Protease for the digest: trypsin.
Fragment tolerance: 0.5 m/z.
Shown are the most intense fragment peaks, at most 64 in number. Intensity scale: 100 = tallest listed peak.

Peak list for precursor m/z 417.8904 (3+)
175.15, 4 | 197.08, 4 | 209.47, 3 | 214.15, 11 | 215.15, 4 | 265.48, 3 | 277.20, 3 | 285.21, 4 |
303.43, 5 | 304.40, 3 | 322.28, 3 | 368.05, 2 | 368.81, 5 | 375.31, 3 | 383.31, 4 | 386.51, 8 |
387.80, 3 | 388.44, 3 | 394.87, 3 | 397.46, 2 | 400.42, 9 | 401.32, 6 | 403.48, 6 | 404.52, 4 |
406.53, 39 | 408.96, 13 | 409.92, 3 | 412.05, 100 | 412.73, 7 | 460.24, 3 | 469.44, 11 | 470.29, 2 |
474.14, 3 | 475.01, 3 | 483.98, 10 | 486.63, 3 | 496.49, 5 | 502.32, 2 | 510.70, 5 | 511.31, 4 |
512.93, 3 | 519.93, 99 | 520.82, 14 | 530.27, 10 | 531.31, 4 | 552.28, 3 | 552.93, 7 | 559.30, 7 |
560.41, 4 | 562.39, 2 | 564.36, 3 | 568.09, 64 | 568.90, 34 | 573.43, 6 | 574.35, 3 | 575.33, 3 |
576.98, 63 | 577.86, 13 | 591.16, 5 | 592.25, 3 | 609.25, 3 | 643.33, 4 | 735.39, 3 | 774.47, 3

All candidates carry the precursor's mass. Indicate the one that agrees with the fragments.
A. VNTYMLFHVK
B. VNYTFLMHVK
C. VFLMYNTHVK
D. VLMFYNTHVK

Selected: A, VNTYMLFHVK. Compare the matched b and y ions: 13 for A, 7 for B, 4 for C and 5 for D.

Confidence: high, 99%
Fragment assignments: 383.31 -> y(3) | 530.27 -> y(4) | 643.33 -> y(5) | 774.47 -> y(6) | 469.44 -> y(7)^2 | 519.93 -> y(8)^2 | 576.98 -> y(9)^2 | 214.15 -> b(2) | 609.25 -> b(5) | 412.05 -> prec-18^3 | 531.31 -> y(4) M+1